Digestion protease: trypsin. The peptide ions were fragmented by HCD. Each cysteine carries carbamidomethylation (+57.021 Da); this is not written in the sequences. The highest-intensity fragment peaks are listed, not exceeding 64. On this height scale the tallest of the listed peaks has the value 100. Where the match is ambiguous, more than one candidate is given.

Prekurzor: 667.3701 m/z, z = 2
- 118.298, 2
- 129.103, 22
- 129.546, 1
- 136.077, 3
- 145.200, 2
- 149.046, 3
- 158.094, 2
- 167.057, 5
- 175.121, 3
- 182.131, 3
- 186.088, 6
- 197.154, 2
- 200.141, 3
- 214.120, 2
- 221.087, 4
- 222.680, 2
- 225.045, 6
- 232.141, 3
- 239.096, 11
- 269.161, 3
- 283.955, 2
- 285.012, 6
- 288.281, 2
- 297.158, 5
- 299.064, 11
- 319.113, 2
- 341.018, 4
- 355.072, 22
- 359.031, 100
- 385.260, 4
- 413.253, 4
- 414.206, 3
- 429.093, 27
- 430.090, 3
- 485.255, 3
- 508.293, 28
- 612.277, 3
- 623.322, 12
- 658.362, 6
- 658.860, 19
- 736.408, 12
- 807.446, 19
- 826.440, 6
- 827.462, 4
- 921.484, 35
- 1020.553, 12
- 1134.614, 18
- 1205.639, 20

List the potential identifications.
KANVNAIDYLGR
ID confidence: secure, 99%

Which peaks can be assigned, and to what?
136.077 = Imm-Y | 158.094 = y1-NH3 | 175.121 = y1 | 182.131 = b2-H2O | 186.088 = int. AN | 200.141 = b2 | 214.120 = int. NV | 232.141 = y2 | 297.158 = b3-NH3 | 385.260 = a4 | 413.253 = b4 | 508.293 = y4 | 623.322 = y5 | 658.362 = prec-H2O 2+ | 658.860 = prec-NH3 2+ | 736.408 = y6 | 807.446 = y7 | 826.440 = b8 | 921.484 = y8 | 1020.553 = y9 | 1134.614 = y10 | 1205.639 = y11

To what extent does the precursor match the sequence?
The theoretical value, m/z 667.3648, yields a relative error of +8.0 ppm.

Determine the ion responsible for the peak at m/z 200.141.
m/z 200.141 is due to b2, that is, the first 2 residues (KA), charge 1+.

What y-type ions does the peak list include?
y1, y2, y4, y5, y6, y7, y8, y9, y10 and y11.

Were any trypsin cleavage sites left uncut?
Yes: after K1 (1 in all).